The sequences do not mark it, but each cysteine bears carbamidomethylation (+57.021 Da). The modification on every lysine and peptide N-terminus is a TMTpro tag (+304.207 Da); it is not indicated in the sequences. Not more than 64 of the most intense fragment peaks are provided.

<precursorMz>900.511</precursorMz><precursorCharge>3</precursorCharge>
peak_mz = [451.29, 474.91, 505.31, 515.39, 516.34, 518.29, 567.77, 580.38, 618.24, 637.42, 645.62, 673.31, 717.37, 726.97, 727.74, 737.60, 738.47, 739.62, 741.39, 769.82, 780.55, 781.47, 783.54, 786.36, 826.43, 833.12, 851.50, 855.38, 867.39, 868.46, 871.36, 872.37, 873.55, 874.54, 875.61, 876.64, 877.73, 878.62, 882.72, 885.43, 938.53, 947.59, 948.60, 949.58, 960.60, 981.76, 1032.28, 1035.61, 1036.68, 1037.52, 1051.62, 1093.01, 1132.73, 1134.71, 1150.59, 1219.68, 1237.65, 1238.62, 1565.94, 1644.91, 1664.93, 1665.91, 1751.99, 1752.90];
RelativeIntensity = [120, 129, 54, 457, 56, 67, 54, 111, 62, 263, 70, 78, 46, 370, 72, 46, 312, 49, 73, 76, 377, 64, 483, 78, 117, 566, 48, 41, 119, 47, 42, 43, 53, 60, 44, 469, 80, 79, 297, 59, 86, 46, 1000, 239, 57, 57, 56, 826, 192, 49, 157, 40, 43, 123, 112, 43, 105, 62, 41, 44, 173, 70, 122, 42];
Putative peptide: PLPPAPAPDEYLVSPITGEK
Confidence: almost certain, 99%
Alternative assignments: none found
Calculated mass: 2698.5079 Da; Matched intensity: 74%; Cleavages seen: 11 of 19; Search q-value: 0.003; Protein: Splicing factor 3A subunit 1 (SF3A1, Q15459); Residues: 400-419; Organism: Homo sapiens; Order not shown by the fragments: P1-L2, P3-A5, P6-E10, S14-P15
Peaks accounted for:
* 948.60 = y6 or b7
* 1035.61 = y7
* 833.12 = b13(2+)
* 783.54 = b12(2+)
* 876.64 = y13(2+) or b14(2+)
* 515.39 = b2
* 780.55 = b5
* 726.97 = b11(2+)
* 738.47 = y4
* 637.42 = y3
* 1036.68 = y7 iso1
* 1664.93 = b13
* 1051.62 = b18-H2O(2+)
* 474.91 = y6(2+) or b7(2+)
* 1134.71 = y8
* 1751.99 = y13 or b14
* 451.29 = y1
* 867.39 = b14-H2O(2+) or y13-H2O(2+)
* 580.38 = y2
* 1665.91 = b13 iso1
* 645.62 = b10(2+)
* 518.29 = y7(2+)
* 781.47 = b5 iso1
* 960.60 = y15(2+)
* 981.76 = b16(2+)
* 516.34 = b2 iso1
* 1032.28 = b17(2+)
* 739.62 = y4 iso1
* 851.50 = y5
* 1132.73 = a9
* 1565.94 = b12

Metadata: The sample analysed here came from Homo sapiens. Proteome integral solubility alteration (PISA) thermal stability assays were used to find proteins whose thermostability changes with calcium, across human cell lysate, yeast lysate and mouse mitochondria. In these runs, HEK293T lysates treated with EGTA, calcium, magnesium or calcium plus magnesium were heated over a 42-62 °C gradient, and the soluble fractions were TMTpro-multiplexed and fractionated. Conditions of this sample: strain: HEK293T; material: cell lysate, soluble fraction after heating; treatment: thermal gradient 42-62 °C (PISA); fraction: 3. The digesting enzyme was trypsin. MS/MS on Orbitrap Eclipse, fragmentation by CID. Fragment m/z values are accurate only to about 0.5.